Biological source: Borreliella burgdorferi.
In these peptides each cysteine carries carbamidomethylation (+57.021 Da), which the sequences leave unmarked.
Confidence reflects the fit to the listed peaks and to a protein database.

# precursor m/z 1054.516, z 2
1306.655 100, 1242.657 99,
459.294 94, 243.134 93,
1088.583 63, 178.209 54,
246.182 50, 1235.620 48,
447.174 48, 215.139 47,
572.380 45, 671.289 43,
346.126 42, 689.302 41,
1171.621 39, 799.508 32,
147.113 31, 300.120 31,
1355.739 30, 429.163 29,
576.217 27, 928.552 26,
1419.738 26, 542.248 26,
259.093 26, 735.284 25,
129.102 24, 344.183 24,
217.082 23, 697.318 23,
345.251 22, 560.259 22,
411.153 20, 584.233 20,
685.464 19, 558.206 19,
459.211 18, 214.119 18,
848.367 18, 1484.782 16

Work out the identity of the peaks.
147.113  y1
246.182  y2
345.251  y3
459.294  y4
572.380  y5
685.464  y6
799.508  y7
928.552  y8
1088.583  y9
1235.620  y10
1306.655  y11
1419.738  y12
243.134  b2
344.183  b3
560.259  b5
689.302  b6
129.102  y1-H2O
1171.621  y10-CH4SO
1242.657  y11-CH4SO
1355.739  y12-CH4SO
1484.782  y13-CH4SO
542.248  b5-H2O
671.289  b6-H2O
215.139  a2
214.119  internal-NV
217.082  internal-SE
259.093  internal-EE
346.126  internal-SEE
447.174  internal-ETSE
459.211  internal-SEEI

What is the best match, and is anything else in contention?
IETSEEIAM[Oxidation]CENLINVVK 0.99

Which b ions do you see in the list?
b2, b3, b5 and b6.

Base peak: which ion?
The peak at m/z 1306.655 comes from y11, that is, the last 11 residues (AMCENLINVVK), charge 1+.